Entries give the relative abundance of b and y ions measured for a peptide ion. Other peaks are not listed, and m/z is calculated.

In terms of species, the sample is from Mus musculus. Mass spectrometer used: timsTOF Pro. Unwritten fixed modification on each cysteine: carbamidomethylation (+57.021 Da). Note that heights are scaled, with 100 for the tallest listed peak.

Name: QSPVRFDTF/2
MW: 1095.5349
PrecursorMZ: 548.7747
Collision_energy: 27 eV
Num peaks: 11
313.151 33 b3
412.219 27 b4
529.229 29 y4
568.320 18 b5
685.330 46 y5
715.389 22 b6
784.399 21 y6
830.416 44 b7
881.452 100 y7
931.463 36 b8
968.484 27 y8

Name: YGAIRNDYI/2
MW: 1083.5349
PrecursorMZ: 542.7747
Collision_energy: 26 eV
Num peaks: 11
295.165 44 y2
405.213 35 b4
524.235 17 y4
561.314 40 b5
675.357 33 b6
680.336 100 y5
790.384 62 b7
793.420 30 y6
864.457 71 y7
921.479 97 y8
953.448 99 b8

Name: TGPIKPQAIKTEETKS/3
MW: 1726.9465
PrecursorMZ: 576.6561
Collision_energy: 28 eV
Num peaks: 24
335.193 39 y3
369.213 37 b4
411.714 38 y7²⁺
453.774 51 b9²⁺
464.235 26 y4
497.308 36 b5
568.345 45 b11²⁺
593.278 6 y5
616.330 76 y11²⁺
632.867 52 b12²⁺
680.378 39 y12²⁺
694.325 69 y6
697.388 44 b13²⁺
722.420 31 b7
736.920 54 y13²⁺
747.912 64 b14²⁺
785.446 39 y14²⁺
793.457 51 b8
811.959 46 b15²⁺
813.957 100 y15²⁺
822.420 51 y7
906.541 50 b9
935.504 59 y8
1034.636 31 b10